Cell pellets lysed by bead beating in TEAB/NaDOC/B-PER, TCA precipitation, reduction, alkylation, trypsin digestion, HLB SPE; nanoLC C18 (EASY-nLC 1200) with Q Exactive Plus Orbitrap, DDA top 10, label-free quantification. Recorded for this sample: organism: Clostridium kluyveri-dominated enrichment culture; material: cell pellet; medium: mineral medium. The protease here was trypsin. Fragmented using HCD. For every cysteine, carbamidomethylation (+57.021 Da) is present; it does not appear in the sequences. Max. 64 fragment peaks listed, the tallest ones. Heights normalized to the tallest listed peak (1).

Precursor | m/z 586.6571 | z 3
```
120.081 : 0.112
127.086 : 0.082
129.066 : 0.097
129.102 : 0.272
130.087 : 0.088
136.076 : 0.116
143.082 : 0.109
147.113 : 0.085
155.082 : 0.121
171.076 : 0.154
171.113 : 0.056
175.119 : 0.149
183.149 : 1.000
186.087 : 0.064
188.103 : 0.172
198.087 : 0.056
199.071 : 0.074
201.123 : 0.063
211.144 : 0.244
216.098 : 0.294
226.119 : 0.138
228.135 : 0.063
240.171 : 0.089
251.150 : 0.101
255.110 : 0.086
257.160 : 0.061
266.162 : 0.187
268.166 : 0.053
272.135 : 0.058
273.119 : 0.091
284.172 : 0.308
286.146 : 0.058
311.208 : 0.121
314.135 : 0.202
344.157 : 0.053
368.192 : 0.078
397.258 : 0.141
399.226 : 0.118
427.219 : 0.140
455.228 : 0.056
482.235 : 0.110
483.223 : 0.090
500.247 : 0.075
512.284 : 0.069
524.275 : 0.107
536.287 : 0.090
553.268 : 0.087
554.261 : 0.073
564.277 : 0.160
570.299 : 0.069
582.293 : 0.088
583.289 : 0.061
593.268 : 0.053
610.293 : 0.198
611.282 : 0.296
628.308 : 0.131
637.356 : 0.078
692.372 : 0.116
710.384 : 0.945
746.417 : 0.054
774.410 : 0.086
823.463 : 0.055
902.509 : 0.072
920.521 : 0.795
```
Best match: NTGAGVAGPIPLPTDIHK
Estimated probability: 0.99
Lower-ranked matches: -
Mods: none; Elemental formula: C78H128N22O24; Precursor error: +1.3 ppm; Share of listed intensity explained: 81%; Backbone bonds with an ion: 12 of 17; Neutral mass: 1756.949 Da; Order not shown by the fragments: N1-T2, G5-V6, A7-G8, P9-I10, P13-T14
Matched peaks:
```
120.081 : 0.112 ?
127.086 : 0.082 internal GP-CO
129.066 : 0.097 internal GA
129.102 : 0.272 y1-H2O
130.087 : 0.088 y1-NH3
136.076 : 0.116 ?
143.082 : 0.109 ?
147.113 : 0.085 y1
155.082 : 0.121 internal GP
171.076 : 0.154 ?
171.113 : 0.056 internal VA
175.119 : 0.149 ?
183.149 : 1.000 internal PI-CO
186.087 : 0.064 internal GAG
188.103 : 0.172 a2
198.087 : 0.056 b2-H2O
199.071 : 0.074 b2-NH3
201.123 : 0.063 ?
211.144 : 0.244 internal PI
216.098 : 0.294 b2
226.119 : 0.138 internal AGP
228.135 : 0.063 internal AGV
240.171 : 0.089 ?
251.150 : 0.101 internal IH
255.110 : 0.086 b3-H2O
257.160 : 0.061 ?
266.162 : 0.187 y2-H2O
268.166 : 0.053 internal GPI
272.135 : 0.058 ?
273.119 : 0.091 b3
284.172 : 0.308 y2
286.146 : 0.058 ?
311.208 : 0.121 ?
314.135 : 0.202 internal PTD
344.157 : 0.053 b4
368.192 : 0.078 ?
397.258 : 0.141 y3
399.226 : 0.118 ?
427.219 : 0.140 internal LPTD
455.228 : 0.056 ?
482.235 : 0.110 b6-H2O
483.223 : 0.090 b6-NH3
500.247 : 0.075 b6
512.284 : 0.069 y4
524.275 : 0.107 internal PLPTD
536.287 : 0.090 ?
553.268 : 0.087 b7-H2O
554.261 : 0.073 b7-NH3
564.277 : 0.160 internal PTDIH
570.299 : 0.069 ?
582.293 : 0.088 ?
583.289 : 0.061 ?
593.268 : 0.053 ?
610.293 : 0.198 b8-H2O
611.282 : 0.296 b8-NH3
628.308 : 0.131 b8
637.356 : 0.078 internal PLPTDI
692.372 : 0.116 y6-H2O
710.384 : 0.945 y6
746.417 : 0.054 ?
774.410 : 0.086 ?
823.463 : 0.055 y7
902.509 : 0.072 y8-H2O
920.521 : 0.795 y8
```